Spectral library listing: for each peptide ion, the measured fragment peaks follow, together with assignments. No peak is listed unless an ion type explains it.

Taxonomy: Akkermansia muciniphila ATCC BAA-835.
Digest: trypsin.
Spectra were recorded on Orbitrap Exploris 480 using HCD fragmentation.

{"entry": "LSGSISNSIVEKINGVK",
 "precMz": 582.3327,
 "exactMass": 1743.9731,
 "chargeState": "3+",
 "MZ": [129.1021,130.0861,147.1126,157.0967,173.1283,183.1129,201.1232,202.0817,232.0928,240.1338,289.1151,303.2029,317.1815,327.1653,345.1746,417.2453,530.3318,543.8317,600.8495,635.8517,644.3665,658.4261,700.9087,728.3555,744.4218,763.9324,764.4242,772.9362,787.4672,807.4451,816.4521,886.5361,999.6232,1086.6514,1200.6958,1270.7004,1287.7261],
 "y": [39,9,20,12,76,8,53,9,18,24,8,12,9,22,14,21,17,9,18,9,78,25,24,7,20,9,15,84,43,19,100,78,30,32,25,12,44],
 "ann": ["y1-H2O","y1-NH3","y1","GV internal","a2","b2-H2O","b2","SN internal","SGS internal","b3-H2O","SNS internal","y3","a4","b4-H2O","b4","y4","y5","y10^2+","y11^2+","y12-NH3^2+","y12^2+","y6","y13^2+","b8-H2O","y14^2+","y15-H2O^2+","y15-NH3^2+","y15^2+","y7","y16-H2O^2+","y16^2+","y8","y9","y10","y11","y12-NH3","y12"]}
Conf.: 99%